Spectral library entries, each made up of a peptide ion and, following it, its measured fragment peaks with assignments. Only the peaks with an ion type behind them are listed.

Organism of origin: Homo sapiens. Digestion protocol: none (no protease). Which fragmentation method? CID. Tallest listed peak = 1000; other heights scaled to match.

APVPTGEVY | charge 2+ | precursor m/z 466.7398
m/z:136.0757; relInt:34; ann:Y immonium
m/z:169.0969; relInt:12; ann:b_2
m/z:182.0812; relInt:359; ann:y_1
m/z:268.1655; relInt:118; ann:b_3
m/z:281.1494; relInt:129; ann:y_2
m/z:286.1386; relInt:10; ann:internal GEV
m/z:449.1991; relInt:19; ann:y_4-H2O
m/z:652.3301; relInt:174; ann:b_7
m/z:665.3147; relInt:264; ann:y_6
m/z:733.3868; relInt:15; ann:b_8-H2O
m/z:751.3986; relInt:1000; ann:b_8
Confidence: very high, 99%

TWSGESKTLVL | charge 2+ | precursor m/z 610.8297
m/z:215.1386; relInt:32; ann:internal TL
m/z:231.1703; relInt:142; ann:y_2
m/z:260.1393; relInt:137; ann:a_2
m/z:288.1342; relInt:335; ann:b_2
m/z:314.2073; relInt:39; ann:internal TLV
m/z:375.1664; relInt:41; ann:b_3
m/z:442.3023; relInt:124; ann:internal KTLV
m/z:458.2617; relInt:53; ann:y_9-H2O^2
m/z:486.7430; relInt:105; ann:b_9-H2O^2
m/z:495.7473; relInt:96; ann:b_9^2
m/z:536.2775; relInt:767; ann:b_10-H2O^2
m/z:543.2220; relInt:75; ann:b_5-H2O
m/z:545.2822; relInt:1000; ann:b_10^2
m/z:551.2995; relInt:31; ann:y_10-H2O^2
m/z:561.2305; relInt:124; ann:b_5
m/z:573.3974; relInt:64; ann:y_5
m/z:601.8223; relInt:29; ann:prec-H2O^2
m/z:630.2535; relInt:41; ann:b_6-H2O
m/z:648.2615; relInt:83; ann:b_6
m/z:660.4302; relInt:149; ann:y_6
m/z:758.3434; relInt:55; ann:b_7-H2O
m/z:776.3555; relInt:178; ann:b_7
m/z:846.4933; relInt:182; ann:y_8
m/z:877.4071; relInt:53; ann:b_8
m/z:915.5173; relInt:86; ann:y_9-H2O
m/z:933.5260; relInt:984; ann:y_9
m/z:972.4802; relInt:92; ann:b_9-H2O
m/z:990.4899; relInt:772; ann:b_9
m/z:1071.5457; relInt:35; ann:b_10-H2O
m/z:1089.5573; relInt:297; ann:b_10
Confidence: very high, 99%

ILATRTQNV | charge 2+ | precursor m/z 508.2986
m/z:173.0922; relInt:22; ann:internal AT
m/z:199.1806; relInt:202; ann:a_2
m/z:215.1027; relInt:15; ann:y_2-NH3
m/z:227.1753; relInt:205; ann:b_2
m/z:230.1132; relInt:13; ann:internal TQ
m/z:232.1291; relInt:59; ann:y_2
m/z:298.2127; relInt:34; ann:b_3
m/z:386.2085; relInt:34; ann:y_7-H2O^2
m/z:395.2141; relInt:29; ann:y_7^2
m/z:440.7535; relInt:71; ann:b_8-H2O^2
m/z:441.2462; relInt:86; ann:b_8-NH3^2
m/z:449.7590; relInt:109; ann:b_8^2
m/z:451.7550; relInt:24; ann:y_8^2
m/z:461.2357; relInt:56; ann:y_4
m/z:555.3622; relInt:90; ann:b_5
m/z:617.3352; relInt:49; ann:y_5
m/z:656.4094; relInt:42; ann:b_6
m/z:718.3851; relInt:169; ann:y_6
m/z:766.4561; relInt:16; ann:b_7-H2O
m/z:771.4109; relInt:108; ann:y_7-H2O
m/z:772.4020; relInt:59; ann:y_7-NH3
m/z:784.4686; relInt:178; ann:b_7
m/z:789.4218; relInt:1000; ann:y_7
m/z:884.4964; relInt:19; ann:y_8-H2O
m/z:885.4855; relInt:31; ann:y_8-NH3
m/z:902.5040; relInt:47; ann:y_8
Confidence: very high, 99%

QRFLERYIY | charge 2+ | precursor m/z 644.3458
m/z:267.1558; relInt:80; ann:b_2-H2O
m/z:268.1399; relInt:144; ann:b_2-NH3
m/z:285.1668; relInt:66; ann:b_2
m/z:295.1649; relInt:51; ann:y_2
m/z:406.7297; relInt:150; ann:b_6-H2O^2
m/z:407.2219; relInt:180; ann:b_6-NH3^2
m/z:415.7348; relInt:272; ann:b_6^2
m/z:488.2626; relInt:160; ann:b_7-H2O^2
m/z:488.7547; relInt:295; ann:b_7-NH3^2
m/z:497.2645; relInt:301; ann:b_7^2
m/z:528.2894; relInt:62; ann:b_4-NH3
m/z:544.8041; relInt:205; ann:b_8-H2O^2
m/z:545.2957; relInt:306; ann:b_8-NH3^2
m/z:553.8093; relInt:1000; ann:b_8^2
m/z:580.3159; relInt:93; ann:y_8^2
m/z:614.3297; relInt:789; ann:y_4
m/z:656.3522; relInt:159; ann:b_5-H2O
m/z:657.3354; relInt:205; ann:b_5-NH3
m/z:674.3629; relInt:287; ann:b_5
m/z:725.3646; relInt:69; ann:y_5-H2O
m/z:743.3757; relInt:159; ann:y_5
m/z:813.4378; relInt:141; ann:b_6-NH3
m/z:856.4557; relInt:169; ann:y_6
m/z:976.4999; relInt:249; ann:b_7-NH3
m/z:1003.5248; relInt:853; ann:y_7
m/z:1089.5862; relInt:78; ann:b_8-NH3
Confidence: very high, 99%

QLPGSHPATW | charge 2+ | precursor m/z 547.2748
m/z:205.0973; relInt:68; ann:y_1
m/z:214.1551; relInt:73; ann:a_2
m/z:224.1394; relInt:100; ann:b_2-H2O
m/z:242.1499; relInt:144; ann:b_2
m/z:306.1449; relInt:87; ann:y_2
m/z:379.1722; relInt:39; ann:internal PGSH
m/z:385.7007; relInt:25; ann:b_8-H2O^2
m/z:417.6984; relInt:84; ann:y_8-H2O^2
m/z:426.7035; relInt:938; ann:y_8^2
m/z:436.2238; relInt:87; ann:b_9-H2O^2
m/z:456.2231; relInt:53; ann:y_4-H2O
m/z:474.2344; relInt:218; ann:y_4
m/z:602.3056; relInt:140; ann:b_6-H2O
m/z:611.2957; relInt:34; ann:y_5
m/z:620.3188; relInt:28; ann:b_6
m/z:755.3480; relInt:25; ann:y_7
m/z:770.3951; relInt:56; ann:b_8-H2O
m/z:771.3794; relInt:49; ann:b_8-NH3
m/z:834.3972; relInt:35; ann:y_8-H2O
m/z:852.4008; relInt:1000; ann:y_8
m/z:872.4283; relInt:151; ann:b_9-NH3
Confidence: very high, 99%